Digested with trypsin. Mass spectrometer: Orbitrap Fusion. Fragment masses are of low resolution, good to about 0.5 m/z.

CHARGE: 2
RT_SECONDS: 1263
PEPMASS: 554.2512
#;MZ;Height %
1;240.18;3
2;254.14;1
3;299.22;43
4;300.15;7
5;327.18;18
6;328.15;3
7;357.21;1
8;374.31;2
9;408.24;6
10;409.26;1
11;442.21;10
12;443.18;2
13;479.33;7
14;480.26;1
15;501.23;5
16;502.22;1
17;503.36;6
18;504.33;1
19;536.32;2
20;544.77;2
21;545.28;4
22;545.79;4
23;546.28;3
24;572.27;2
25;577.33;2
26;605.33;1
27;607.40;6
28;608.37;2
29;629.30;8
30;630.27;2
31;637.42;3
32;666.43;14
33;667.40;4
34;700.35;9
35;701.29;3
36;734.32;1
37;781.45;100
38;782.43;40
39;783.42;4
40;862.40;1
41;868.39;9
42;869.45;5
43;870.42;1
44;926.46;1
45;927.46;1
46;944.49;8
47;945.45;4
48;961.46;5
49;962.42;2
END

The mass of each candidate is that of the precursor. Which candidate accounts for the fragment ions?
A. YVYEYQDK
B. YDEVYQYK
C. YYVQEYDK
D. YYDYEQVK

YYDYEQVK (D). Looking at matched b and y ions, we get 2 for A, 4 for B, 4 for C and 11 for D.

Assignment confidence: 0.99
Peak labels: y3 374.31, y4 503.36, y5 666.43, y6 781.45, b2 327.18, b3 442.21, b4 605.33, b5 734.32, b6 862.40, b7 961.46, a2 299.22, p-H2O^2 545.28, b3 13C 443.18, y4 13C 504.33, y5 13C 667.40, y6 13C 782.43, b7 13C 962.42